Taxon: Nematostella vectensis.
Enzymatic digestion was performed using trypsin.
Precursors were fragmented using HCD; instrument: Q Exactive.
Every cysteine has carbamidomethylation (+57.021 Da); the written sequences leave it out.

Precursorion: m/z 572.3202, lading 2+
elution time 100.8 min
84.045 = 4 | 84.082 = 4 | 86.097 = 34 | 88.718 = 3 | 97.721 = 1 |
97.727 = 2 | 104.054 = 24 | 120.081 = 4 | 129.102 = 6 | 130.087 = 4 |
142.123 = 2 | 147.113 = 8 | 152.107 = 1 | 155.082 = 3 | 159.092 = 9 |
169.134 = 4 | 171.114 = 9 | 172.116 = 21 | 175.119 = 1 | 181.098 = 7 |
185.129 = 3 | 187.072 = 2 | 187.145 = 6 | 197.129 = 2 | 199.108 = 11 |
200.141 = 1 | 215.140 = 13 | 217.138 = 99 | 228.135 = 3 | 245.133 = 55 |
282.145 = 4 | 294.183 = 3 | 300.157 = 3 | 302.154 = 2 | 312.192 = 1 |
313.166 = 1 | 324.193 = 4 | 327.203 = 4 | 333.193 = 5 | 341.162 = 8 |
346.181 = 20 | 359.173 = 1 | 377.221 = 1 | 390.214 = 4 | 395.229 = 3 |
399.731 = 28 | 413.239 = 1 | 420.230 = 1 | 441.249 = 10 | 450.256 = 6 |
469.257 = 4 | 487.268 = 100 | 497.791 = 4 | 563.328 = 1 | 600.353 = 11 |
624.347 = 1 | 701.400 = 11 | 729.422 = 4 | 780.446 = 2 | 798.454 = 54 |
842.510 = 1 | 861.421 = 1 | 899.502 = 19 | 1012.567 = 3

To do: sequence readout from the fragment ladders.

Converting the precursor at m/z 572.3202 (2+) to neutral mass gives 1142.626 Da.

From a start of water plus a proton (19.018), the y ions read from the C-terminal end:
y1 147.113: +128.095 = K
y2 333.193: +186.080 = W
y3 390.214: +57.021 = G
y4 487.268: +97.054 = P
y5 600.353: +113.085 = L/I
y6 701.400: +101.047 = T
y7 798.454: +97.054 = P
y8 899.502: +101.048 = T
Whole peptide (MH+) minus the last y ion: 244.13 = a gap, perhaps F + P, or L/I + M

From the N-terminus, the b series, with one proton (1.007) as its origin:
b2 245.133: +244.126 = a gap, perhaps F + P, or L/I + M
b3 346.181: +101.048 = T

Sequence with mass gaps: (244.126 Da)TPTLPGWK. L = Leu or Ile.

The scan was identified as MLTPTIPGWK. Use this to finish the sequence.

244.126: ML, 244.125 by calculation
Calculated mass 1142.616 Da; observed 1142.626 Da.

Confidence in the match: 0.99
Identified fragments: 84.082 is imm. K-NH3; 86.097 is imm. L/I; 104.054 is imm. M; 129.102 is y1-H2O; 130.087 is y1-NH3; 147.113 is y1; 155.082 is int. PG; 159.092 is imm. W; 171.114 is int. TP-CO; 181.098 is int. TP-H2O; 187.145 is int. LT-CO; 197.129 is int. LT-H2O; 199.108 is int. TP; 215.140 is int. LT; 217.138 is a2; 245.133 is b2; 282.145 is int. TPT-H2O; 294.183 is int. LTP-H2O; 300.157 is int. TPT; 312.192 is int. LTP; 333.193 is y2; 341.162 is int. PGW; 346.181 is b3; 390.214 is y3; 399.731 is y7²⁺; 413.239 is int. LTPT; 441.249 is y8-H2O²⁺; 450.256 is y8²⁺; 469.257 is y4-H2O; 487.268 is y4; 497.791 is y9-H2O²⁺; 600.353 is y5; 701.400 is y6; 780.446 is y7-H2O; 798.454 is y7; 899.502 is y8